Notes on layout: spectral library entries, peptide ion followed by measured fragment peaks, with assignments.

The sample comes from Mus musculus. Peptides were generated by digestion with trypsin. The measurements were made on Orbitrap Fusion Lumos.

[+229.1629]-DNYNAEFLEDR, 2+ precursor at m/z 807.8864
<pre>
[120.081, 28] immonium F
[136.076, 7] immonium Y
[158.093, 20] y1-NH3
[175.114, 6]
[175.119, 100] y1
[178.302, 8]
[188.160, 6]
[204.135, 6]
[230.170, 43] intact tag
[233.165, 9]
[273.120, 12] y2-NH3
[273.213, 9]
[290.146, 31] y2
[345.198, 24] b1
[358.687, 6]
[359.213, 5]
[404.196, 7]
[431.246, 11] a2
[459.241, 21] b2
[489.361, 7]
[587.351, 10]
[594.309, 8] a3
[595.311, 8]
[622.304, 10] b3
[672.377, 6]
[679.342, 8] y5
[709.356, 6]
[736.347, 20] b4
[779.391, 6]
[880.426, 7]
[908.430, 9] a6
[920.401, 9]
[936.426, 25] b6
[937.430, 31]
[1083.506, 5]
[1084.496, 12]
[1254.546, 6]
[1271.572, 19]
[1457.632, 8]
[1459.639, 12]
</pre>
Confidence: 99%

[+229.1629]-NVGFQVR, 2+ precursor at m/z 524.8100
<pre>
[120.081, 14] immonium F
[136.076, 7]
[136.087, 6]
[139.087, 7]
[157.098, 7]
[158.093, 10] y1-NH3
[175.119, 30] y1
[188.160, 8]
[230.171, 100] intact tag
[248.181, 74]
[301.244, 8]
[304.141, 9]
[329.239, 7]
[344.214, 14] b1
[349.244, 10]
[367.230, 6]
[376.276, 26]
[377.239, 12]
[433.298, 8]
[443.282, 7] b2
[463.309, 8]
[473.293, 6]
[500.304, 26] b3
[544.348, 7]
[601.388, 28]
[606.337, 7] y5
[619.377, 9] a4
[622.377, 8]
[625.880, 16]
[647.372, 19] b4
[663.425, 6]
[720.446, 13]
[775.431, 13] b5
[819.515, 7]
[890.485, 14]
[890.551, 14]
[891.484, 25]
[891.551, 26]
[893.493, 15]
[894.493, 16]
</pre>
Confidence: 99%

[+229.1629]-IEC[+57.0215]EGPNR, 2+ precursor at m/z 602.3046
<pre>
[136.076, 11]
[158.092, 21] y1-NH3
[173.150, 8]
[175.119, 92] y1
[187.071, 8] int EG
[188.160, 8]
[212.103, 11] int PN
[230.170, 100] intact tag
[242.113, 8]
[248.181, 20]
[270.108, 8]
[272.135, 18] y2-NH3
[290.080, 8] int EC[+57.0215]
[315.260, 26] a1
[343.254, 27] b1
[352.161, 13]
[359.214, 8]
[369.188, 18] y3-NH3
[376.275, 27]
[409.183, 8]
[426.210, 15] y4-NH3
[443.236, 65] y4
[472.297, 27] b2
[541.318, 9]
[593.790, 15] precursor-NH3^2+
[604.333, 10] a3
[632.328, 29] b3
[732.309, 23] y6
[733.375, 24] a4
[761.370, 35] b4
[818.391, 45] b5
[861.351, 23] y7
[974.435, 10]
[1028.445, 9]
[1029.445, 12]
[1031.456, 10]
[1045.473, 29]
[1046.472, 55]
[1048.481, 34]
[1049.480, 35]
</pre>
Confidence: 99%

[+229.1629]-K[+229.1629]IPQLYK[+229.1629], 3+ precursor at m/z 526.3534
<pre>
[120.081, 8]
[136.076, 8] immonium Y
[159.092, 60]
[188.160, 8]
[226.119, 10]
[230.171, 100] intact tag
[248.181, 48]
[257.172, 45]
[264.661, 7]
[280.221, 31]
[287.192, 8]
[292.690, 10]
[294.219, 40] b1^2+
[336.763, 47]
[350.761, 19] b2^2+
[376.277, 91] y1
[430.303, 6]
[433.311, 6]
[445.277, 21]
[449.319, 18]
[463.316, 22] b4^2+
[473.272, 11]
[494.325, 17]
[505.862, 7]
[513.336, 34]
[519.859, 8] b5^2+
[539.341, 24] y2
[584.373, 24]
[587.430, 24] b1
[652.425, 18] y3
[655.411, 14]
[671.337, 55]
[700.514, 9] b2
[709.962, 13]
[710.462, 21]
[735.335, 21]
[857.416, 8]
[877.536, 45] y5
[928.453, 6]
[929.457, 9]
</pre>
Confidence: 99%